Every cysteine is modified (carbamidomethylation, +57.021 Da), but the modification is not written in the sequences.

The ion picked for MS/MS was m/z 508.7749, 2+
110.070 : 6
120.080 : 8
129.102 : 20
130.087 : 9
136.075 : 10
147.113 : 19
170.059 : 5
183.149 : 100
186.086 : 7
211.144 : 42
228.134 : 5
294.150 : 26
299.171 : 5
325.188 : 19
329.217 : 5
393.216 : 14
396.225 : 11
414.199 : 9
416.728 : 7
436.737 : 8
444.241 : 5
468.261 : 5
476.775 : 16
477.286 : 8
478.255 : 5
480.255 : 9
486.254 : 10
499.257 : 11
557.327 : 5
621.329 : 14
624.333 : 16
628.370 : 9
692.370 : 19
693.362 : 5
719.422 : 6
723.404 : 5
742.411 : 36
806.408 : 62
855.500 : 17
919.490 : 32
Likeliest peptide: PLNALDVM[Oxidation]K
Confidence in the match: secure, 99%
Other possibilities: -
Modifications: oxidation on M8 | Molecular formula: C44H77N11O14S | Theoretical neutral mass: 1015.5372 Da | Share of listed intensity explained: 83% | From protein: Synaptopodin-2 (SYNPO2, Q9UMS6) | Protein positions: 958-966 | Organism: Homo sapiens
Peak labels: {"183.149": "a2", "806.408": "y7", "211.144": "b2", "742.411": "y7-CH4SO", "919.490": "y8", "294.150": "y2", "129.102": "y1-H2O", "147.113": "y1", "325.188": "b3", "692.370": "y6", "855.500": "y8-CH4SO", "476.775": "prec-CH4SO++", "624.333": "b6", "621.329": "y5", "393.216": "y3", "396.225": "b4", "628.370": "y6-CH4SO", "130.087": "y1-NH3", "414.199": "internal-NALD", "186.086": "internal-NA", "299.171": "internal-LNA", "723.404": "b7", "228.134": "internal-LN", "329.217": "y3-CH4SO", "557.327": "y5-CH4SO"}

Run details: The material is from Homo sapiens. Digest: trypsin. Peptide fragmentation: HCD.